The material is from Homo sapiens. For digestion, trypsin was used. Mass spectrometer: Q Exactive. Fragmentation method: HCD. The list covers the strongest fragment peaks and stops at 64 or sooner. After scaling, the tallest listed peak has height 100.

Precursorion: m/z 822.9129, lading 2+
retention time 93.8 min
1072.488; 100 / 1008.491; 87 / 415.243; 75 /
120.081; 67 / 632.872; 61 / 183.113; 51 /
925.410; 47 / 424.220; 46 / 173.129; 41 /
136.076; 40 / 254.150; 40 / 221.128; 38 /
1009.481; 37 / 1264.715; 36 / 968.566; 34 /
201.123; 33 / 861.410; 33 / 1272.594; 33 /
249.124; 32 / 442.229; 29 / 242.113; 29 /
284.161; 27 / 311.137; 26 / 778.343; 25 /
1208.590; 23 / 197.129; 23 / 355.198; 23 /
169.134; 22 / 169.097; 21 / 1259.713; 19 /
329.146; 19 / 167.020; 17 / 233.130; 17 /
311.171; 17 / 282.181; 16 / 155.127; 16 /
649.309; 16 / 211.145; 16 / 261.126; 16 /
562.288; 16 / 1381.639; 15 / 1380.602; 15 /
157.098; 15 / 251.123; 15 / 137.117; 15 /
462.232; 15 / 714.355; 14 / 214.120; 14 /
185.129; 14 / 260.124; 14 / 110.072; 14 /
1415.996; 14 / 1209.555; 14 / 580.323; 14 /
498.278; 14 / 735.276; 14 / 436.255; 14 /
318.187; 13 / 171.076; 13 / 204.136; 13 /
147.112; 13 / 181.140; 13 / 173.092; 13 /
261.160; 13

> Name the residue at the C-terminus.
Lysine (K)

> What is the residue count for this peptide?
It contains 14 residues.

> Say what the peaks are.
immonium F (120.081); immonium Y (136.076); y1-H2O (137.117); y1 (155.127); a2 (173.129); b2-H2O (183.113); b2 (201.123); int SAT-H2O (242.113); b3-H2O (254.150); int SAT (260.124); y2 (318.187); b4-H2O (355.198); y3 (415.243); b5-H2O (442.229); y4-CH4SO (498.278); y4 (562.288); y5 (649.309); y6-CH4SO (714.355); y6 (778.343); y7 (925.410); y8-CH4SO (1008.491); y8 (1072.488); y10 (1272.594)

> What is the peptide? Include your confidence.
1) ISATSIFFESM[+15.9949]PYK[+8.0142]	90%

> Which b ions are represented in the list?
b2.